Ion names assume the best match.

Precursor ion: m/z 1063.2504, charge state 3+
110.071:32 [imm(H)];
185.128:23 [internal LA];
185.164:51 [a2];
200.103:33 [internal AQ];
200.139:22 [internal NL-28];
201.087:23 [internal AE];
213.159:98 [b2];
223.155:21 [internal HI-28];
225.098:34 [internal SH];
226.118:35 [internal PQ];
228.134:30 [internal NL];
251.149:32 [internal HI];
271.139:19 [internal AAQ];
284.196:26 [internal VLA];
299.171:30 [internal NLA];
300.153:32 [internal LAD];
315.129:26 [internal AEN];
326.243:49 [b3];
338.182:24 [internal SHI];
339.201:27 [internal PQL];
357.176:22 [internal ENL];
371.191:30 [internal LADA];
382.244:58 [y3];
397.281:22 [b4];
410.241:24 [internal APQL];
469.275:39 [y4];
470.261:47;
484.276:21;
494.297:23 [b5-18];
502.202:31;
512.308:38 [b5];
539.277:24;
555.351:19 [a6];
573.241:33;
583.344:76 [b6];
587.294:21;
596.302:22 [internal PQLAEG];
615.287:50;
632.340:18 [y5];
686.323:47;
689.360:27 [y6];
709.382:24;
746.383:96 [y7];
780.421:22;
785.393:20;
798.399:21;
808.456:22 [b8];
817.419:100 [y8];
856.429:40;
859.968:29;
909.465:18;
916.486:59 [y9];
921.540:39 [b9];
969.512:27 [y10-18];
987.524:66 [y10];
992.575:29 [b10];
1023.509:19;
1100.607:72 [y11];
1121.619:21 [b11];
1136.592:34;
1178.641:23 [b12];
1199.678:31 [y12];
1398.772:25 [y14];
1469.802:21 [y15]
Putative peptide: VLLADAPQLAEGLAENLAAQVLAVAGGYSHIL, 0.99
Formula: C144H235N37O44; Calculated mass: 3186.7289 Da; Mass error: +0.2 ppm; Intensity explained: 77%; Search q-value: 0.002; Protein: Electron transfer flavoprotein FAD-binding domain protein (etfA_2, A0ABR4RA79); Cleavage: one end was not made by the enzyme; Residues whose order the peaks leave open: V1-L2, P7-Q8, L13-L17, A19-Q20, H30-L32

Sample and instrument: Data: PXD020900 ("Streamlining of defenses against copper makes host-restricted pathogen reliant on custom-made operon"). The sample was taken from Bordetella bronchiseptica. Conditions of this sample: material: cells; medium: Stainer-Scholte medium. The peptides come from proteins digested with trypsin. Source instrument: Q Exactive.